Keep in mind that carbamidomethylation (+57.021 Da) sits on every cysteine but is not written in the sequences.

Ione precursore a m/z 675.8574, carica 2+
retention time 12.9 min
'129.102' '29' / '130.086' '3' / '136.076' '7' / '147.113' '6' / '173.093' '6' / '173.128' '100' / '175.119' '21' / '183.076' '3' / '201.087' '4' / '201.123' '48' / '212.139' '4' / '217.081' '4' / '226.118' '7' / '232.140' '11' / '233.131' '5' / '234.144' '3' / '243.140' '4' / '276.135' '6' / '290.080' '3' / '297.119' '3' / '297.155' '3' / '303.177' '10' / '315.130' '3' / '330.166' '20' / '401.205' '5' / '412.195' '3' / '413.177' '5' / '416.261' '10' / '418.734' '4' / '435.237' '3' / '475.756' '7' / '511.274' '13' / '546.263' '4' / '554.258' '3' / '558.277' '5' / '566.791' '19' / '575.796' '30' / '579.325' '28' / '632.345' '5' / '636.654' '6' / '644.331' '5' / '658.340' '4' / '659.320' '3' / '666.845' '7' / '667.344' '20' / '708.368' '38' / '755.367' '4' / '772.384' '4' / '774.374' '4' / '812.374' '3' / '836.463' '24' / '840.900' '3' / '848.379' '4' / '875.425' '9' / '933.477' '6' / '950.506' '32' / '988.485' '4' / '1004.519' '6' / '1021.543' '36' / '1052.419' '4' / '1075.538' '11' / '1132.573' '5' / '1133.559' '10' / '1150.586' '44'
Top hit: SIEANKEYLQR, 0.99
PTMs: none | Chemical formula: C58H95N17O20 | Mass error: +4.7 ppm | Explained intensity: 77% | Backbone bonds with an ion: 10 of 10 | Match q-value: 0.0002 | Species: Stylophora pistillata | Measured neutral mass: 1349.700 Da
Ion assignments: y1 (175.119) | y2 (303.177) | y3 (416.261) | y4 (579.325) | y5 (708.368) | y6 (836.463) | y6^2 (418.734) | y7 (950.506) | y7^2 (475.756) | y8 (1021.543) | y8^2 (511.274) | y9 (1150.586) | y9^2 (575.796) | y10^2 (632.345) | b2 (201.123) | b3 (330.166) | b4 (401.205) | b7 (772.384) | y7-NH3 (933.477) | y8-NH3 (1004.519) | y9-H2O (1132.573) | y9-NH3 (1133.559) | y9-H2O^2 (566.791) | a2 (173.128) | prec-H2O^2 (666.845) | prec-NH3^2 (667.344) | int. EA-CO (173.093) | int. EA-H2O (183.076) | int. EA (201.087) | int. EAN-H2O (297.119) | int. EAN (315.130) | imm. Y (136.076)

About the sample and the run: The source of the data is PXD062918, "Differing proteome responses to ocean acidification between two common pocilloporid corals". This one is from Stylophora pistillata. Sample conditions: material: whole body tissue; treatment: seawater pCO2 ~940 ppm; time: 62 days; medium: seawater at 28 C; method: Q Exactive HF, label-free. The protease here was trypsin. Precursor fragmentation: HCD.